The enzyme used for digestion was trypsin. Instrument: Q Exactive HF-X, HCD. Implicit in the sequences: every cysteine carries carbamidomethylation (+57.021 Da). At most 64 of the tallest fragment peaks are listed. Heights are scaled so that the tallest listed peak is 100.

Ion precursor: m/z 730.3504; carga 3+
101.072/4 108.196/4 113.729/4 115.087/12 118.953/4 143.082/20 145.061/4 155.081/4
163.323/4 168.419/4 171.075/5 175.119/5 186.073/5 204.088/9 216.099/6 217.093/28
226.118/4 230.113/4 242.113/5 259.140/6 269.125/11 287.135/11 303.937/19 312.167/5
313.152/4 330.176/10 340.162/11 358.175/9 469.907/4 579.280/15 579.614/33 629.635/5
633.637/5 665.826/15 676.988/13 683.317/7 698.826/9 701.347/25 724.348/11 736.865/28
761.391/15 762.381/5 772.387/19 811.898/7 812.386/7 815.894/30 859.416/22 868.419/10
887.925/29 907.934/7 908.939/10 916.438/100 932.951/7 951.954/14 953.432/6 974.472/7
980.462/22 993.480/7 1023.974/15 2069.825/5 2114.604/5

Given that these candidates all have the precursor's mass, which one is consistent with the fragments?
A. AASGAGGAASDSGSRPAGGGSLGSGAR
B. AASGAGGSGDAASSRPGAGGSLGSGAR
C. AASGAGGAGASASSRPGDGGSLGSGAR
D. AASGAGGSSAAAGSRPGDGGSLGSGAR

Selected: D, AASGAGGSSAAAGSRPGDGGSLGSGAR. b and y ion matches: 12 for A, 13 for B, 12 for C and 17 for D.

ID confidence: near certain, 99%
Explained peaks:
a2: 115.087
b2: 143.082
int SG: 145.061
int PG: 155.081
y1: 175.119
int ASG: 216.099
b3: 230.113
a4: 259.140
b4-H2O: 269.125
b4: 287.135
a5: 330.176
b5-H2O: 340.162
b5: 358.175
y15++: 665.826
y16++: 701.347
precursor-H2O+++: 724.348
y17++: 736.865
y9: 761.391
y18++: 772.387
y19++: 815.894
y20++: 859.416
y21++: 887.925
y22++: 916.438
y23++: 951.954
y24++: 980.462
y25++: 1023.974